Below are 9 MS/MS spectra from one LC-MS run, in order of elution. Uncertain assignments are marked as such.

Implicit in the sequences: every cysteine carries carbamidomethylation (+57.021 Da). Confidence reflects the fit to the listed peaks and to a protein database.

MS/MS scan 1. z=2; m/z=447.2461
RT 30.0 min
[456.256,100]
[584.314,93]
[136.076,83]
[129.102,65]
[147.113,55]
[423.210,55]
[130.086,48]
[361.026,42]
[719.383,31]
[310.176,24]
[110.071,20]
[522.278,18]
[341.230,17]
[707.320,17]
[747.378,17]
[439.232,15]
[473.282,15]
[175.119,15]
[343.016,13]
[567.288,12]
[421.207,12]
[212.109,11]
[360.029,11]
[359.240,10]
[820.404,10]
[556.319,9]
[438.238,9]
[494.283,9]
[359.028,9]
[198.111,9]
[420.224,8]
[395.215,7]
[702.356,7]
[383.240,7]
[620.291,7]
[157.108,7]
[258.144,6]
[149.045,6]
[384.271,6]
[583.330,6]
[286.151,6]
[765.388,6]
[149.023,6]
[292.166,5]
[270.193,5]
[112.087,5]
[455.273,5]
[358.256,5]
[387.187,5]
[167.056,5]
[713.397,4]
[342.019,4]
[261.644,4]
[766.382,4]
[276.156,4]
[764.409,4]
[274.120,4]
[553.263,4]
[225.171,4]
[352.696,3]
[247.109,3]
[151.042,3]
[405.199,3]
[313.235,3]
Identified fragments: y1 +K 147.11 | y2 +Y 310.18 | y3 +Q 438.24 | y4 +N[+0.9840] 553.26 | b2 +RL 270.19 | b3 +A 341.23 | b4 +N[+0.9840] 456.26 | b5 +Q 584.31 | b6 +Y 747.38 | y1-H2O 129.10 | y1-NH3 130.09 | y2-H2O 292.17 | y3-H2O 420.22 | y3-NH3 421.21 | b4-NH3 439.23 | b5-NH3 567.29 | a3 313.24 | a5 556.32 | a6 719.38 | imm R-NH3 112.09 | imm Y 136.08
Potential peptides:
1. RLAN[+0.9840]QYK - very high, 99%
Formula: C39H64N12O12
Calculated mass: 892.4767 Da
Share of listed intensity explained: 60%
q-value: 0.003
Neutral mass: 892.478 Da

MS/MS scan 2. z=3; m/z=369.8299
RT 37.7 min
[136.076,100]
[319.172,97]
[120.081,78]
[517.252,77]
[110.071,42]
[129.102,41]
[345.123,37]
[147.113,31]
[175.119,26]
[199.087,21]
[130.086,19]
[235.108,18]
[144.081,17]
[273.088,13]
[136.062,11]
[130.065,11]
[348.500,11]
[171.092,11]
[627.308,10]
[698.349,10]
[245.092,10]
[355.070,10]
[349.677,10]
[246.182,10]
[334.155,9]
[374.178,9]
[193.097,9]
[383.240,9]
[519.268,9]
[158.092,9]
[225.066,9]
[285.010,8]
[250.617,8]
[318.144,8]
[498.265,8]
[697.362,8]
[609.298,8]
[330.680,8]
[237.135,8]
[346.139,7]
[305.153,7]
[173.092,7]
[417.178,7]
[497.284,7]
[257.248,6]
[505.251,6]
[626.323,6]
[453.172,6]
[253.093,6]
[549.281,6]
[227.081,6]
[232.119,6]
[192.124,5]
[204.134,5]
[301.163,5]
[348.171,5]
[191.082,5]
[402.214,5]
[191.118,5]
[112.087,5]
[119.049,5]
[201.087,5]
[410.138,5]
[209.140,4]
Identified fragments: y1 +K 147.11 | y2 +V 246.18 | y3 +H 383.24 | y3²⁺ 192.12 | y4 +N[+0.9840] 498.27 | y5 +E 627.31 | y6 +A 698.35 | y6²⁺ 349.68 | b3 +M[+15.9949]DF 410.14 | y1-H2O 129.10 | y1-NH3 130.09 | y5-H2O 609.30 | y5-H2O²⁺ 305.15 | b3-CH4SO 346.14 | b4-CH4SO 417.18 | p-CH4SO³⁺ 348.50 | int. AEN[+0.9840]H 453.17 | imm H 110.07 | imm F 120.08
Potential peptides:
1. M[+15.9949]DFAEN[+0.9840]HVK - high, 95%
Formula: C47H70N12O17S
Calculated mass: 1106.4703 Da
Share of listed intensity explained: 33%
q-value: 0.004
Neutral mass: 1106.468 Da

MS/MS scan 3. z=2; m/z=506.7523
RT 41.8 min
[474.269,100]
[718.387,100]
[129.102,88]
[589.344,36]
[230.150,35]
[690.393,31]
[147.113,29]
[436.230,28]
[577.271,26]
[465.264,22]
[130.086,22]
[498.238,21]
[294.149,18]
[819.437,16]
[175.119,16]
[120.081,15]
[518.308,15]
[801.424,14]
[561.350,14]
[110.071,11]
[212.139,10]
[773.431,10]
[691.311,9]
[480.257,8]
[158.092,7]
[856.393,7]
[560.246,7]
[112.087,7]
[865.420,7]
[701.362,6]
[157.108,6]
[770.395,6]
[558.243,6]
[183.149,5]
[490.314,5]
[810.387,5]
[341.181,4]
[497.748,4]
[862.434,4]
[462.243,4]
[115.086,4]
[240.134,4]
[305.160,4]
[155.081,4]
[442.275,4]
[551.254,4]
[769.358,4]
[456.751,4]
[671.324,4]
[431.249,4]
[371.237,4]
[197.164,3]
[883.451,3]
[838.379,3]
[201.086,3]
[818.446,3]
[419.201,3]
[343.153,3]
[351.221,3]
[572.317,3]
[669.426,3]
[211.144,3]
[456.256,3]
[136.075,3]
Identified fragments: y1 +R 175.12 | y3 +NF 436.23 | y4 +N[+0.9840] 551.25 | y7 +GFT 856.39 | b4 462.24 | b5 +N[+0.9840] 577.27 | b6 +N 691.31 | b7 +F 838.38 | y1-H2O 157.11 | y1-NH3 158.09 | y2-NH3 305.16 | y3-NH3 419.20 | b5-NH3 560.25 | a7 810.39 | p-H2O²⁺ 497.75 | p-NH3²⁺ 498.24 | imm R-NH3 112.09 | imm F 120.08
Potential peptides:
1. RGFTN[+0.9840]NFR - very high, 99%
Formula: C44H65N15O13
Calculated mass: 1011.4886 Da
Share of listed intensity explained: 20%
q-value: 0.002
Neutral mass: 1011.490 Da

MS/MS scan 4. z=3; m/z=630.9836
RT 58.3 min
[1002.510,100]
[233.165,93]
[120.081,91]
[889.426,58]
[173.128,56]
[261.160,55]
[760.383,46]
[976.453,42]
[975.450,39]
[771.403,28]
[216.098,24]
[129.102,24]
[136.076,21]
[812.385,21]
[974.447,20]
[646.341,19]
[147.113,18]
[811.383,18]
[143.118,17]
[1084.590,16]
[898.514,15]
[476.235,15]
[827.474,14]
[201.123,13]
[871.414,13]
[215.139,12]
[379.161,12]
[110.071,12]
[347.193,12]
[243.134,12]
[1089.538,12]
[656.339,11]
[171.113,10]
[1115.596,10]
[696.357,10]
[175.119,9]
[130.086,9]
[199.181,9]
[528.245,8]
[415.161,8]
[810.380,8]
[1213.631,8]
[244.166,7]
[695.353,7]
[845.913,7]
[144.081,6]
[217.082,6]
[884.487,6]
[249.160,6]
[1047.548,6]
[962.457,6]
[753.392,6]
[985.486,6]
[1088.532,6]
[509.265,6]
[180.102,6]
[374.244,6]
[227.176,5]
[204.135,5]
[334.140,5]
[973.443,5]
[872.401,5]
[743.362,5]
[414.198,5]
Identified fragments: y1 +K 147.11 | y2 +G 204.14 | y8 827.47 | y9 +A 898.51 | y10 +W 1084.59 | y11 +E 1213.63 | y15²⁺ 845.91 | b2 +SL 201.12 | y1-H2O 129.10 | y1-NH3 130.09 | a2 173.13 | imm F 120.08
Potential peptides:
1. SLSENFEWAGERPLAGK - high, 90%
Formula: C84H127N23O27
Calculated mass: 1889.9272 Da
Share of listed intensity explained: 23%
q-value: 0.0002
Neutral mass: 1889.929 Da
Termini: one end was not made by the enzyme

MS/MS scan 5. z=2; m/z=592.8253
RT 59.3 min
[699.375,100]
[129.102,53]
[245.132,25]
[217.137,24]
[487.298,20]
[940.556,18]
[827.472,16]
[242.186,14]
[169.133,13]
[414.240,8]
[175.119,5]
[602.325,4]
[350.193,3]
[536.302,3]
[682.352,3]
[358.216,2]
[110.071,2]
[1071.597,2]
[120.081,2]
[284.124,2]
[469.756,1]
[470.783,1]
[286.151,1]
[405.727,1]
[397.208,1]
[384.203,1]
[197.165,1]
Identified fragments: y8²⁺ 469.76 | b3 +FVH 384.20 | y1-H2O 129.10 | imm H 110.07 | imm F 120.08
Potential peptides:
1. FVHIQDLQGK - low, 60%
2. another sequence or form - low, 40%
Neutral mass: 1183.636 Da

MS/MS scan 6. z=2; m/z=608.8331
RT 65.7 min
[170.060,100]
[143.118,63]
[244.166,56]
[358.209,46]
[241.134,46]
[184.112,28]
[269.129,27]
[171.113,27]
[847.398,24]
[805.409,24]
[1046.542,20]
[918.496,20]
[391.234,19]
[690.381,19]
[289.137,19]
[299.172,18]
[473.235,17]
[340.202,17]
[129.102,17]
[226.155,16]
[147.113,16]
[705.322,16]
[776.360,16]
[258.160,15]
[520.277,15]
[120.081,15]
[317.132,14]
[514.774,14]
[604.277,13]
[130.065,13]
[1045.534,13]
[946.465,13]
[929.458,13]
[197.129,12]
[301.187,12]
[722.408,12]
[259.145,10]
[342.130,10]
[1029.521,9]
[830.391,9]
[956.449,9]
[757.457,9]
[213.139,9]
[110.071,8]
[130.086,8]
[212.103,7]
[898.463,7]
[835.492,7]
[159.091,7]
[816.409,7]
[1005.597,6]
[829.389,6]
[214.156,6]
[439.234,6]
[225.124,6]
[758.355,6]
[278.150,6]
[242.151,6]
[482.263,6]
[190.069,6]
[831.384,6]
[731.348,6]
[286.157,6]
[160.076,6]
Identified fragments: y1 +K 147.11 | y2 +P 244.17 | y3 +F 391.23 | y4 +E 520.28 | y6 +GI 690.38 | y7 +D 805.41 | y8 +L 918.50 | b2 +GI 171.11 | b3 +Q 299.17 | y1-H2O 129.10 | y1-NH3 130.09 | y2-H2O 226.16 | y9-NH3 1029.52 | y9-H2O²⁺ 514.77 | a2 143.12 | imm F 120.08
Potential peptides:
1. GIQLDGIEFPK - very high, 99%
Formula: C56H89N13O17
Calculated mass: 1215.6499 Da
Share of listed intensity explained: 34%
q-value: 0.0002
Neutral mass: 1215.652 Da

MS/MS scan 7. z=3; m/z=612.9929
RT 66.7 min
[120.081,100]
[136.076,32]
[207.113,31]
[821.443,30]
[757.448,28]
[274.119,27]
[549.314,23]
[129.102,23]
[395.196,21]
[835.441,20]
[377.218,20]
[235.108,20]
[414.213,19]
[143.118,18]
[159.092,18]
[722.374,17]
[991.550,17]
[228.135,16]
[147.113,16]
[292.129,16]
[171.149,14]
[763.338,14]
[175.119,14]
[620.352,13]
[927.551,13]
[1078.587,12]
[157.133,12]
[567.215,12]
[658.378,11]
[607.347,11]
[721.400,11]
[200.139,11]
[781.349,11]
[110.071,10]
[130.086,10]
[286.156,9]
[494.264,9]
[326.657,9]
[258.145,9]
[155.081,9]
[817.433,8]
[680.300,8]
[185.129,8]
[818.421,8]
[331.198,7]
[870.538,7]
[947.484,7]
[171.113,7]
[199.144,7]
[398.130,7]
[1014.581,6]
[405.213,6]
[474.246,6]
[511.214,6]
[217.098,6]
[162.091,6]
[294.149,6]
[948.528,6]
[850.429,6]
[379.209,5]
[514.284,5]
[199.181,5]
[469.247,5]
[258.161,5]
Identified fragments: y1 +R 175.12 | y3 +GF 379.21 | y5 +GL 549.31 | y6 +A 620.35 | y7 +T 721.40 | y8 +N 835.44 | y9 +I 948.53 | b2 +VV 199.14 | y8-H2O 817.43 | y8-NH3 818.42 | a2 171.15 | int. GGL 228.14 | imm F 120.08 | imm Y 136.08
Potential peptides:
1. VVQGN[+0.9840]GGLYINTAGLGFR - high, 85%
2. another sequence or form - very low, 15%
Formula: C82H129N23O25
Calculated mass: 1835.9530 Da
Share of listed intensity explained: 31%
Neutral mass: 1835.957 Da

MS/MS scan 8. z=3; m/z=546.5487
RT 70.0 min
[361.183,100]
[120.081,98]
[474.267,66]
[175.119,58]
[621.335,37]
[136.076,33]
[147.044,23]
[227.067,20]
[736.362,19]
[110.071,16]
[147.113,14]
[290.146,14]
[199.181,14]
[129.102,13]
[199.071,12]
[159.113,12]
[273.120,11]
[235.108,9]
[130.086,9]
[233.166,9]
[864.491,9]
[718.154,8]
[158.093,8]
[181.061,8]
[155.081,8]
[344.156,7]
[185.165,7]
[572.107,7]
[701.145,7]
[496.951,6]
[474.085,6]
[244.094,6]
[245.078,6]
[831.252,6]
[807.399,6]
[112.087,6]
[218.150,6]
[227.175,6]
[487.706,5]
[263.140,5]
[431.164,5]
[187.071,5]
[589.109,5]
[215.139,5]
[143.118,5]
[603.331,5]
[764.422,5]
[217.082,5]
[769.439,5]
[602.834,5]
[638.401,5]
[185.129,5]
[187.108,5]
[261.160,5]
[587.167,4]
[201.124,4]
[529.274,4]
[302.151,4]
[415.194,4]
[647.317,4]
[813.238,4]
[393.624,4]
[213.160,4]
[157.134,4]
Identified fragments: y1 +R 175.12 | y2 +D 290.15 | y3 +A 361.18 | y4 +L 474.27 | y5 +F 621.34 | y6 +D 736.36 | y7 +A 807.40 | b2 +ED 245.08 | b5 +YQE[+52.9115] 718.15 | y1-NH3 158.09 | y2-NH3 273.12 | y3-NH3 344.16 | y5-H2O 603.33 | b2-H2O 227.07 | a2 217.08 | int. IA-CO 157.13 | int. IA 185.13 | int. AD 187.07 | int. FL-CO 233.17 | int. FL 261.16 | int. YQE[+52.9115] 474.09 | int. YQE[+52.9115]I 587.17 | int. DYQE[+52.9115] 589.11 | imm R-NH3 112.09 | imm F 120.08 | imm Y 136.08
Potential peptides:
1. EDYQEIADFLADR + an iron(III) ion in place of three protons (+52.911 Da) (site open) - high, 90%
Neutral mass: 1636.624 Da

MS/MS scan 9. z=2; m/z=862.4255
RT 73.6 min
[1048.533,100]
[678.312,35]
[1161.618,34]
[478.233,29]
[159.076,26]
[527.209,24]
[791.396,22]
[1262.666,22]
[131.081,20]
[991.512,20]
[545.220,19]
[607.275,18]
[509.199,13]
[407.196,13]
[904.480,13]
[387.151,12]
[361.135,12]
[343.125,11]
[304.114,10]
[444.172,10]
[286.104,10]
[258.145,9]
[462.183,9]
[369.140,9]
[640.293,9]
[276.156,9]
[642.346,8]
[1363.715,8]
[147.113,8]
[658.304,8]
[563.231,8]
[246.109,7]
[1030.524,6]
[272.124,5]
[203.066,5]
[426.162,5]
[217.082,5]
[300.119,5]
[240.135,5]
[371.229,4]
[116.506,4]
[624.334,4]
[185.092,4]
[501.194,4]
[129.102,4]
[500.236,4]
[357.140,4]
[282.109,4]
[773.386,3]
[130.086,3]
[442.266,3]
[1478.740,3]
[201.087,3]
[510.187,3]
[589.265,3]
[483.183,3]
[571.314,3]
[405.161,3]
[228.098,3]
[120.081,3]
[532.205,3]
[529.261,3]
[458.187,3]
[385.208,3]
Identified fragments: y1 +K 147.11 | y2 +E 276.16 | y3 +M 407.20 | y4 +A 478.23 | y5 +E 607.28 | y6 +A 678.31 | y7 +I 791.40 | y8 +L 904.48 | y9 +S 991.51 | y10 +G 1048.53 | y11 +I 1161.62 | y12 +T 1262.67 | y13 +T 1363.72 | y14 +D 1478.74 | b2 +SA 159.08 | b3 +S 246.11 | b4 +D 361.14 | b5 +T 462.18 | b6 +T 563.23 | y1-H2O 129.10 | y1-NH3 130.09 | y2-H2O 258.15 | y5-H2O 589.27 | y7-H2O 773.39 | y10-H2O 1030.52 | b3-H2O 228.10 | b4-H2O 343.13 | b5-H2O 444.17 | b6-H2O 545.22 | b7-H2O 658.30 | a2 131.08 | int. AE 201.09 | int. SD 203.07 | int. DT 217.08 | int. AEA 272.12 | int. SDT-H2O 286.10 | int. SDT 304.11 | int. IGSL 371.23 | int. IAEA 385.21 | int. SDTT 405.16
Potential peptides:
1. SASDTTIGSLIAEAMEK - very high, 99%
Formula: C71H122N18O29S
Calculated mass: 1722.8346 Da
Share of listed intensity explained: 79%
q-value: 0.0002
Neutral mass: 1722.836 Da
Termini: one end was not made by the enzyme

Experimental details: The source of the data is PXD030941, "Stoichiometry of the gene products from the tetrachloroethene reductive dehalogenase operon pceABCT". The sample was obtained from Dehalobacter restrictus. The proteins had been digested by trypsin. Instrument: Orbitrap Exploris 480 (fragmentation by HCD).